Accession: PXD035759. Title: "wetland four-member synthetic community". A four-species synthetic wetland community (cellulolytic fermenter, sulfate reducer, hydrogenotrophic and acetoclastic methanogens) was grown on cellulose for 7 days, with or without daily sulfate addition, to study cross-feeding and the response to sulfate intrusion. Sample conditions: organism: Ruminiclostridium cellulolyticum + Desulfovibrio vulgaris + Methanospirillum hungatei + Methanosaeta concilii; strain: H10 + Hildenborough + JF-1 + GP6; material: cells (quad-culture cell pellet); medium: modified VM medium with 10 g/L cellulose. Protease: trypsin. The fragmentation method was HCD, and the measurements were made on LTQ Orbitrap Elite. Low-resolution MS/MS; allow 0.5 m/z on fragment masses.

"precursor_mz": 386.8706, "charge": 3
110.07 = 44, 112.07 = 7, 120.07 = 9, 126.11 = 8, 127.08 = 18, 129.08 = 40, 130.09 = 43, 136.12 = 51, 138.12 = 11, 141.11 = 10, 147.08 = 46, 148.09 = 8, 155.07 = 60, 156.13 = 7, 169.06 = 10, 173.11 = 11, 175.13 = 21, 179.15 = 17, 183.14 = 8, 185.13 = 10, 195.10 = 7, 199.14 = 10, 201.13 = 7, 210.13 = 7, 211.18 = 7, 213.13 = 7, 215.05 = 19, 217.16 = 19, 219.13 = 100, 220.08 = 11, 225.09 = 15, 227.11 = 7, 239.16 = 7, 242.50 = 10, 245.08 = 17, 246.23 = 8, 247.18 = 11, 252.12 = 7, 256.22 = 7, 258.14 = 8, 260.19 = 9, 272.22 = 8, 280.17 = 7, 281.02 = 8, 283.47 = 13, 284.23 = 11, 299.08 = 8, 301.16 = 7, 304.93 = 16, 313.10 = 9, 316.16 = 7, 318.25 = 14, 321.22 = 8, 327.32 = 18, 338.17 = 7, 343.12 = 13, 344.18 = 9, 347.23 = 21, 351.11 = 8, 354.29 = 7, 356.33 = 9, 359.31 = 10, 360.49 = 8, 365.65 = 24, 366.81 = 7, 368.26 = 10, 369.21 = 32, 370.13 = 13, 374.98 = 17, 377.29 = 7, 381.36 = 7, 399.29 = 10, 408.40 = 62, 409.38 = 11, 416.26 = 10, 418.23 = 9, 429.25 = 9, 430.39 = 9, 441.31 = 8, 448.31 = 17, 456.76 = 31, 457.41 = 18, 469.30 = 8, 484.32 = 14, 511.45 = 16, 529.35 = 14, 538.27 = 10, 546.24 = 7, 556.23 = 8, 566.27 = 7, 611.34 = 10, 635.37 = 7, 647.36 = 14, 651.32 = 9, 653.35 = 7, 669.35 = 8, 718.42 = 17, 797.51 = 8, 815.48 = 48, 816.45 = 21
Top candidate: M[+15.9949]VPPAYHSIK
Conf.: very high, 99%
Next best: none
Modified residues: oxidation on M1; Elemental formula: C53H83N13O14S; Theoretical neutral mass: 1157.5903 Da; Share of listed intensity explained: 36%; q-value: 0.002; Protein's organism: Ruminiclostridium cellulolyticum; Neutral mass: 1157.590 Da; Order not shown by the fragments: M1-V2
Annotated peaks:
a_2 219.13
y_7²⁺ 408.40
imm(Y) 136.12
y_7 815.48
y_1 147.08
imm(H) 110.07
y_1-H2O 129.08
y_8²⁺ 456.76
y_3 347.23
y_7 iso1 816.45
y_6 718.42
y_4 484.32
y_5 647.36
b_2 247.18
y_2 260.19
a_1 120.07
a_3 316.16